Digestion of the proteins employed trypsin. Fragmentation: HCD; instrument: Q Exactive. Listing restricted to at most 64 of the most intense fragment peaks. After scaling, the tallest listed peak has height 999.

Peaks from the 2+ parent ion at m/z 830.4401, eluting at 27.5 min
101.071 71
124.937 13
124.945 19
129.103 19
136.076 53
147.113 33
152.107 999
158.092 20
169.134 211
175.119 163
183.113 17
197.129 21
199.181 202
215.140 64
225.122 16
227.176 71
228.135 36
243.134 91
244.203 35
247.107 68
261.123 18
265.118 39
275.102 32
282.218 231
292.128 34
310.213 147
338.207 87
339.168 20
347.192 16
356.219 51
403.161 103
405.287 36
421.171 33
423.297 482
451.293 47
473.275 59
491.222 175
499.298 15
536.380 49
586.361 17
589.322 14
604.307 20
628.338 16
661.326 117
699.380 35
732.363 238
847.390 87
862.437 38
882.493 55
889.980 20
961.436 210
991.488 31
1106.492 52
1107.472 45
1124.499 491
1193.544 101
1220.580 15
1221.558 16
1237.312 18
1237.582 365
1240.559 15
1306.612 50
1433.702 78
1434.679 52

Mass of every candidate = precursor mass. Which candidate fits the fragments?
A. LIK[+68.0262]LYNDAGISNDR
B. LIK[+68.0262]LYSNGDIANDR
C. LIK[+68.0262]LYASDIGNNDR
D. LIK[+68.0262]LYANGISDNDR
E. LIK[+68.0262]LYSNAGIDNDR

A.

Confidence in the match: confident, 99%
What each peak is: 175.119 y1, 491.222 y4, 604.307 y5, 661.326 y6, 732.363 y7, 847.390 y8, 961.436 y9, 1124.499 y10, 1237.582 y11, 1433.702 y12, 227.176 b2, 423.297 b3, 536.380 b4, 158.092 y1-NH3, 1106.492 y10-H2O, 1107.472 y10-NH3, 405.287 b3-H2O, 199.181 a2, 282.218 int(IK[+68.0262]-CO), 310.213 int(IK[+68.0262]), 473.275 int(K[+68.0262]LY), 586.361 int(IK[+68.0262]LY), 136.076 imm Y